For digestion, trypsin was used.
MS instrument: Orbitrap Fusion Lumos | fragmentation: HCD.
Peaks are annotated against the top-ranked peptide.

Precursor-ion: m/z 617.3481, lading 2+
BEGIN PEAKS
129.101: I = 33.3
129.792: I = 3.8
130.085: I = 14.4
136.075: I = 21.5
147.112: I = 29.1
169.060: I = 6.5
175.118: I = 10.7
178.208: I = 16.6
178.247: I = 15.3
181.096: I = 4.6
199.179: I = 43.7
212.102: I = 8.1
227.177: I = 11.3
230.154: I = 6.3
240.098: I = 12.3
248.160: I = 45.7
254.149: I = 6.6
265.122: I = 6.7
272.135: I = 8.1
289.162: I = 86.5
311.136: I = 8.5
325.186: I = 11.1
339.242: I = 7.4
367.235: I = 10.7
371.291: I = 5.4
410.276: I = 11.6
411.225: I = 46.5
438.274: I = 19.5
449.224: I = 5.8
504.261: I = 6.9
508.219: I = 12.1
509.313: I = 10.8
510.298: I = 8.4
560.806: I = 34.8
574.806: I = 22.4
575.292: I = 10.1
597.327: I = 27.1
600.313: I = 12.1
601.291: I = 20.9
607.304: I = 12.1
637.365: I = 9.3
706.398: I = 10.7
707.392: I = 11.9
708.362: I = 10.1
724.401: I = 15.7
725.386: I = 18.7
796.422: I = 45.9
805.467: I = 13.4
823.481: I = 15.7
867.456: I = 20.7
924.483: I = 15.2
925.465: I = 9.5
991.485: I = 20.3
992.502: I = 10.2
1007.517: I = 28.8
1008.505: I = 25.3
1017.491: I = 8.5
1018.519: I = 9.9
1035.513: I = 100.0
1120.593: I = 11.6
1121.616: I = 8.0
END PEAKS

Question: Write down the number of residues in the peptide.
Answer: Residues: 12.

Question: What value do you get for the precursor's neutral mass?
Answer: M = (m/z − 1.00728) × 2 = 1232.682 Da.

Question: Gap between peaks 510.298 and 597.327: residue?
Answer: The gap is 87.029, which matches serine (S), residue mass 87.032.

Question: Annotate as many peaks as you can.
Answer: 147.11 is y1, 248.16 is y2, 411.23 is y3, 510.30 is y4, 597.33 is y5, 725.39 is y6, 796.42 is y7, 867.46 is y8, 924.48 is y9, 1007.52 is y10, 504.26 is y10^2, 1120.59 is y11, 560.81 is y11^2, 227.18 is b2, 367.24 is b4, 438.27 is b5, 509.31 is b6, 637.37 is b7, 724.40 is b8, 823.48 is b9, 129.10 is y1-H2O, 130.09 is y1-NH3, 230.15 is y2-H2O, 708.36 is y6-NH3, 706.40 is b8-H2O, 805.47 is b9-H2O, 199.18 is a2, 339.24 is a4, 410.28 is a5, 212.10 is internal T[Dehydrated]GA, 254.15 is internal IT[Dehydrated]G, 325.19 is internal IT[Dehydrated]GA, 136.08 is Imm-Y

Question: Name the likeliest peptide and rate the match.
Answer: LIT[Dehydrated]GAAQSVYTK
Probability: 90%

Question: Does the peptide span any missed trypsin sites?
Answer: No.

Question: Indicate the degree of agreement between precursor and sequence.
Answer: The error is +4.2 ppm, given a calculated m/z of 617.3455.